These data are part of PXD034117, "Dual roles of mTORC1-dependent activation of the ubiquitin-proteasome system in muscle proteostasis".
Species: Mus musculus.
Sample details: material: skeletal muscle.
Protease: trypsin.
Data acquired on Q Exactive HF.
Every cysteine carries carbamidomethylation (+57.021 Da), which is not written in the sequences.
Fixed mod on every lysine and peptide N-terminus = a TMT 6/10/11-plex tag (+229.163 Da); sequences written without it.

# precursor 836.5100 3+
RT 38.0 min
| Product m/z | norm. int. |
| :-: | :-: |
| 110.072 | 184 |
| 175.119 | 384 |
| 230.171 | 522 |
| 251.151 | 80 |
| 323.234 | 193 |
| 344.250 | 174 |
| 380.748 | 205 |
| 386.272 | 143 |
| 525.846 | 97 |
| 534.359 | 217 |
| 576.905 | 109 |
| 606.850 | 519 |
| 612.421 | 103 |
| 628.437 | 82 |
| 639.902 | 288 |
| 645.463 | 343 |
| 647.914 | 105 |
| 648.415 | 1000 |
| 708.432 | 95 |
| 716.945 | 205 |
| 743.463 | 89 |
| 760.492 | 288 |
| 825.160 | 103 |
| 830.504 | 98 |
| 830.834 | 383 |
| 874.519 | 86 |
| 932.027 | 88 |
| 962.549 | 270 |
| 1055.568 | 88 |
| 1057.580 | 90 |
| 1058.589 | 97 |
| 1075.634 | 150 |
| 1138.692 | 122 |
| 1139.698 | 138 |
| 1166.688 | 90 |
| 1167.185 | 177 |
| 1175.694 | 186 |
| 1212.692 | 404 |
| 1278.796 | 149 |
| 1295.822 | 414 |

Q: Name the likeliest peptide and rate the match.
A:
1. RKPLNIDHLSDDKLR	99%

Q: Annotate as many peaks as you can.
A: 648.415 b7++; 230.171 intact tag; 606.850 y8++; 1295.822 b7; 1212.692 y8; 175.119 y1; 830.834 p-NH3+++; 645.463 y3; 760.492 y4; 639.902 b7-NH3++; 962.549 y6; 534.359 b5++; 380.748 y4++; 716.945 b8++; 323.234 y3++; 110.072 immonium H; 1075.634 y7; 1278.796 b7-NH3; 386.272 b1; 830.504 p-H2O+++; 525.846 b5-NH3++; 708.432 b8-NH3++; 743.463 y4-NH3; 932.027 b12++; 874.519 b11++; 628.437 y3-NH3; 251.151 internal HL